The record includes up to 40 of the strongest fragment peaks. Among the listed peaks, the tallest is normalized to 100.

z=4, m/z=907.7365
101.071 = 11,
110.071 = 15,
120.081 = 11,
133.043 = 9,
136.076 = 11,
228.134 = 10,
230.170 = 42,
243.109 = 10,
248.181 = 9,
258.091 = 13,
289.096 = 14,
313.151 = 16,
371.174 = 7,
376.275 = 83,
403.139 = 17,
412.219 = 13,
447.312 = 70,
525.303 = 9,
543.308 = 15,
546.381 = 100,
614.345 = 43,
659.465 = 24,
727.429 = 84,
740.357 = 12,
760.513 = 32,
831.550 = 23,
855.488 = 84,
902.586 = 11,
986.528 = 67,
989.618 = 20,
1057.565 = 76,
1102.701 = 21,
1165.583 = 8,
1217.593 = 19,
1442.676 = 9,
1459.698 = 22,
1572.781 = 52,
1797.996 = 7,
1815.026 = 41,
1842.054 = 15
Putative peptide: [TMT6plex]-ANQAIQMAC[Carbamidomethyl]QNLVDPGSSPSQVLSAATIVAK[TMT6plex] (99%)
Calculated mass: 3626.9166 Da
Explained intensity: 88%
Bond coverage: 19 of 30
Source protein: Talin-2 (TLN2, Q9Y4G6)
Position in protein: 1472-1502
Neutral mass: 3626.917 Da
Residues whose order the peaks leave open: A1-Q3, Q10-N11, V13-D14, P15-V22
Fragment annotation: Q immonium 101.071, C(cam) immonium 133.043, internal NL 228.134, whole tag 230.170, internal NQ 243.109, internal C[Carbamidomethyl]Q 289.096, internal PSQ 313.151, y1 376.275, internal C[Carbamidomethyl]QN 403.139, internal PSQV 412.219, y2 447.312, b3-18 525.303, b3 543.308, y3 546.381, b4 614.345, y4 659.465, b5 727.429, y5 760.513, y6 831.550, b6 855.488, y7 902.586, b7 986.528, y8 989.618, b8 1057.565, y9 1102.701, b9 1217.593, b11-17 1442.676, b11 1459.698, b12 1572.781, y17 1842.054

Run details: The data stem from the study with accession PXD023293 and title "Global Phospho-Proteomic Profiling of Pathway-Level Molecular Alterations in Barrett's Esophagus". Sample from Homo sapiens. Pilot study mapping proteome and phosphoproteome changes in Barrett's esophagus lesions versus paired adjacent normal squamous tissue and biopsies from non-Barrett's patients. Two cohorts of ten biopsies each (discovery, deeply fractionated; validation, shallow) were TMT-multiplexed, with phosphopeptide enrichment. Sample details: material: esophageal biopsy; multiplexed: Barrett's esophagus, paired adjacent normal and non-Barrett's control biopsies. Enzyme used for proteolysis: trypsin. Note that the instrument was Q Exactive HF-X. Processing: isotope clusters collapsed and converted to charge 1; other peaks left as measured.